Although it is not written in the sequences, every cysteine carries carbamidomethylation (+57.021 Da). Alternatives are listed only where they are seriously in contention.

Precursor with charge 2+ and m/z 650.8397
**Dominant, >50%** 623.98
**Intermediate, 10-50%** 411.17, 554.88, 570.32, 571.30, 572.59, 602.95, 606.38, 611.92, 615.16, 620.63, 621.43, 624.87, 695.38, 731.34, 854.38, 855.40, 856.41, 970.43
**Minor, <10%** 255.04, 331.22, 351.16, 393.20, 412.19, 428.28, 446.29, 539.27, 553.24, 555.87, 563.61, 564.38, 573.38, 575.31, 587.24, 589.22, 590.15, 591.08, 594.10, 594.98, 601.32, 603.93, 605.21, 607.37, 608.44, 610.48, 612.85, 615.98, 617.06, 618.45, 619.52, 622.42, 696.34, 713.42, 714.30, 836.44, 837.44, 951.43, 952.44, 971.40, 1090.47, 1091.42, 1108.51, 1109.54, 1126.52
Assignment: RNALDLGDDRR (confidence 0.99)
Formula: C51H89N21O19 | Precursor mass error: +0.4 ppm | Bond coverage: 4 of 10 | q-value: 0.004 | Observed mass: 1299.665 Da | Order not fixed by the main ion series: R1-D5, L6-D8
Annotated peaks:
331.22  y2
446.29  y3
731.34  y6
570.32  b5
970.43  b9
1126.52  b10
601.32  y5-NH3
713.42  y6-H2O
553.24  b5-NH3
837.44  b8-H2O
952.44  b9-H2O
1108.51  b10-H2O
571.30  b5+i
971.40  b9+i

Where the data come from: The origin of the sample is Trypanosoma cruzi Dm28c. Experimental condition: strain: Dm28c; treatment: pull-down bait TcSub2. Digestion protease: trypsin. Spectra were acquired on LTQ Orbitrap XL ETD. MS2 resolution: low (0.5 m/z tolerance).